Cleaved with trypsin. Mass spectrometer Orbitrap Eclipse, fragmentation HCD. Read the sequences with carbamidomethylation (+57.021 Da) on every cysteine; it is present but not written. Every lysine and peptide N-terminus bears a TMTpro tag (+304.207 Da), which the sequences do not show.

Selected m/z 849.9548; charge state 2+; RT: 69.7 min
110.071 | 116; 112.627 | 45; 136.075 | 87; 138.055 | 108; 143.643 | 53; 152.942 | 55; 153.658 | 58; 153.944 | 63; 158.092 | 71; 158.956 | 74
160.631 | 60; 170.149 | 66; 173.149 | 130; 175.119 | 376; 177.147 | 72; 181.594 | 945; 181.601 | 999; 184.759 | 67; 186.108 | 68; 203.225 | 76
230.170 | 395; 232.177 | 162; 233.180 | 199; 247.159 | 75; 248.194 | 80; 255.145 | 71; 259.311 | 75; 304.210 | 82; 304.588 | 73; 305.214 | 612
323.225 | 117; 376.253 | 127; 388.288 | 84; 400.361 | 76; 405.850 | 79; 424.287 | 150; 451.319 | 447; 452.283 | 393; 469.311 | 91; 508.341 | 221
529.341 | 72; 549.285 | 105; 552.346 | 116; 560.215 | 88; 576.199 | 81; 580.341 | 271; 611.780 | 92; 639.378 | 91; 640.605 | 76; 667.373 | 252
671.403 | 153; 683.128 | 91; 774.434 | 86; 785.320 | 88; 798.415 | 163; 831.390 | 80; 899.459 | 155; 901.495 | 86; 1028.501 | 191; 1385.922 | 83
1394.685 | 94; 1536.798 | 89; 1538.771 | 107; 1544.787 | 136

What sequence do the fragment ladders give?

Precursor record: m/z 849.9548 | charge 2+ | neutral mass 1697.895 Da.

y series read C-terminus first; origin at water plus a proton (19.018):
y1 451.319: +432.301 = K(+304.21)
y2 508.341: +57.022 = G
y3 671.403: +163.062 = Y
y5 901.495: +230.092 = perhaps E + T, or M + V (order unknown)
From the final y ion to the whole peptide (MH+): 797.41 = residues not identified by this step

For the b series, read from the N-terminus and start from a proton (1.007):
b1 452.283: +451.276 = F with the terminal +304.21
b2 580.341: +128.058 = Q
b3 667.373: +87.032 = S
b4 798.415: +131.042 = M
b5 899.459: +101.044 = T
b6 1028.501: +129.042 = E
Subtracting water and the last b ion from MH+: 652.39 = residues not identified by this step

For the matched peptide, FQSMTEYGK, the calculated mass is 1697.894 Da.

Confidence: 99%
Ion assignments: imm. Y 136.075, cleaved tag 305.214, a1+ 424.287, y1+ 451.319, b1+ 452.283, y2+ 508.341, a2+ 552.346, b2+ 580.341, a3+ 639.378, b3+ 667.373, y3+ 671.403, b4+ 798.415, b5+ 899.459, y5+ 901.495, b6+ 1028.501